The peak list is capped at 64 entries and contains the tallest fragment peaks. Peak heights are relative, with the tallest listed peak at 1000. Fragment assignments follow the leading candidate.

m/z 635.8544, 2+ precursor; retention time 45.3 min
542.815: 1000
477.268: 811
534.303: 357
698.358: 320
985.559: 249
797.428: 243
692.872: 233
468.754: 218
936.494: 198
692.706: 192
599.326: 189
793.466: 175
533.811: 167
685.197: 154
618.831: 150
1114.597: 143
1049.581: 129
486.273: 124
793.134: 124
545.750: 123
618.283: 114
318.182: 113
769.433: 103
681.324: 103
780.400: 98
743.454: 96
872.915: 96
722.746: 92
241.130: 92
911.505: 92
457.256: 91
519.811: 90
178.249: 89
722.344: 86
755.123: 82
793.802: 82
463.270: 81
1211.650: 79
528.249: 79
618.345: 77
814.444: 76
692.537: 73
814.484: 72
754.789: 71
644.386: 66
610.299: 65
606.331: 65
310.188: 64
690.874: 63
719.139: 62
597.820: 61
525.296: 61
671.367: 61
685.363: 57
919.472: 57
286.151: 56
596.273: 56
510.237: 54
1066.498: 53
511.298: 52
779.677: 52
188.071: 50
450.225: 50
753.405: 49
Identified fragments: 286.151 b2 | 318.182 y2 | 457.256 y3-17 | 468.754 b9-17^2+ | 477.268 b9^2+ | 510.237 b5-18 | 525.296 b10-17^2+ | 528.249 b5 | 533.811 b10^2+ | 610.299 b6-17 | 644.386 y5 | 681.324 b7-17 | 698.358 b7 | 743.454 y6 | 769.433 a8 | 780.400 b8-17 | 797.428 b8 | 814.484 y7 | 911.505 y8-17 | 936.494 b9-17 | 985.559 y9 | 1049.581 b10-17 | 1114.597 y10
Possible peptides:
  REGNAVAVRLW, 0.99
Mass error: +0.0 ppm
Bond coverage: 9 of 10
From protein: Scaffold protein ILK (ILK, Q13418)
Position in protein: 9-19
Organism: Homo sapiens
Precursor neutral mass: 1269.694 Da

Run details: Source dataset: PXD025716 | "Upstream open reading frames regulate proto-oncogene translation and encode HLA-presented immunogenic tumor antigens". The specimen is from Homo sapiens. Enzyme field: none; sample not digested. Fragmented using CID.